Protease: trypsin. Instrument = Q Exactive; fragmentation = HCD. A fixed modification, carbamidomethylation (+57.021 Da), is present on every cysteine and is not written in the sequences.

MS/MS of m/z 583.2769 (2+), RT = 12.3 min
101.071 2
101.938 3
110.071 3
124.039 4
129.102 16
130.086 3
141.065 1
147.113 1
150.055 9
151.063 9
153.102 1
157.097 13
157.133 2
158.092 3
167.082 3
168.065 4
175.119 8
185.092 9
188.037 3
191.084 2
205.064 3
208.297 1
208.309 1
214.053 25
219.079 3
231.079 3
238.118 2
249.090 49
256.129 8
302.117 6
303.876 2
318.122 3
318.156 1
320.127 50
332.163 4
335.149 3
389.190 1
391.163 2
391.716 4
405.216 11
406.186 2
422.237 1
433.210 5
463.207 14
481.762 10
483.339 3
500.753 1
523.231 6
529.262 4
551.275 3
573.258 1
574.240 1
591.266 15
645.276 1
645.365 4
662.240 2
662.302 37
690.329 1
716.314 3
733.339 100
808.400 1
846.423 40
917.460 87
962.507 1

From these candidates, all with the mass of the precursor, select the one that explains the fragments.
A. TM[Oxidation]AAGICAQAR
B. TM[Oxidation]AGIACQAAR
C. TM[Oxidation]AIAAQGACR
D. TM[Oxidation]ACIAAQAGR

Result: C, TM[Oxidation]AIAAQGACR. How many b and y ions match? 6 for A, 5 for B, 12 for C and 5 for D.

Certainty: high, 99%
Fragment annotation: 101.071 [imm. Q]; 158.092 [y1-NH3]; 175.119 [y1]; 185.092 [b2-CH4SO]; 191.084 [internal M[Oxidation]A-CO]; 219.079 [internal M[Oxidation]A]; 231.079 [b2-H2O]; 249.090 [b2]; 256.129 [b3-CH4SO]; 302.117 [b3-H2O]; 318.122 [y2-NH3]; 320.127 [b3]; 332.163 [internal M[Oxidation]AI]; 335.149 [y2]; 405.216 [a4]; 406.186 [y3]; 433.210 [b4]; 463.207 [y4]; 551.275 [prec-CH4SO 2+]; 574.240 [y5-NH3]; 591.266 [y5]; 645.276 [y6-NH3]; 662.302 [y6]; 716.314 [y7-NH3]; 733.339 [y7]; 846.423 [y8]; 917.460 [y9]